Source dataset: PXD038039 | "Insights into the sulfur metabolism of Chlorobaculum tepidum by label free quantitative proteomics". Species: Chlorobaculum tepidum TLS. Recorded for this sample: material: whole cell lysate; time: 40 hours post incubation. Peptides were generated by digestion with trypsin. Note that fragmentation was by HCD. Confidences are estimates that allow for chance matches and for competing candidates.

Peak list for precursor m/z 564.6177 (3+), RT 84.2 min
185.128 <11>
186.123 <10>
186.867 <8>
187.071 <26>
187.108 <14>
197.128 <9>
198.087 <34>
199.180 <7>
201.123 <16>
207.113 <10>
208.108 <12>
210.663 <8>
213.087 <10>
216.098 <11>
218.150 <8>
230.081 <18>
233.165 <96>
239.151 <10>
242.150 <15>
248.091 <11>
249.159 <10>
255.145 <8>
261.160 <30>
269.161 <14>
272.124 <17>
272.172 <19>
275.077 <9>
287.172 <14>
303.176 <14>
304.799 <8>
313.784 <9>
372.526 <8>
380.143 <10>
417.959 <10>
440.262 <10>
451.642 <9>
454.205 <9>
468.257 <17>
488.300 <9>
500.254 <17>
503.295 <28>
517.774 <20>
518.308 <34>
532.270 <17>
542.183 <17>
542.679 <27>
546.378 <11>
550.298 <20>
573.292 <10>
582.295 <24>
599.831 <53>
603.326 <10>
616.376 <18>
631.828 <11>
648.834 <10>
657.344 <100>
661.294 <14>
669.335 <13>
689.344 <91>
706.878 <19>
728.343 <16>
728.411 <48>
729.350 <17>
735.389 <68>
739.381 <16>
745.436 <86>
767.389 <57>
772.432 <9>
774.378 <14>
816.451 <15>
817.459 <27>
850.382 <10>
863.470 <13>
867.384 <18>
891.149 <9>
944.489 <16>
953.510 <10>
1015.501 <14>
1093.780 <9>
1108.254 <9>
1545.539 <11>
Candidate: GTGVDVEM(+15.99)RDISLAGR
How sure: 0.99
Molecular formula: C68H118N22O26S
Monoisotopic mass: 1690.8308 Da
Backbone bonds with an ion: 9 of 15
Species: Chlorobaculum tepidum
Residues whose order the peaks leave open: G1-T2, M8-D10, S12-L13, A14-R16
Assigned peaks: 198.09 -> b3-H2O, 216.10 -> b3, 303.18 -> y3, 503.30 -> y5, 517.77 -> y9++, 550.30 -> y10-CH4SO++, 573.29 -> y10-H2O++, 582.30 -> y10++, 599.83 -> y11-CH4SO++, 616.38 -> y6, 631.83 -> y11++, 657.34 -> y12-CH4SO++, 689.34 -> y12++, 735.39 -> y14-CH4SO++, 767.39 -> y14++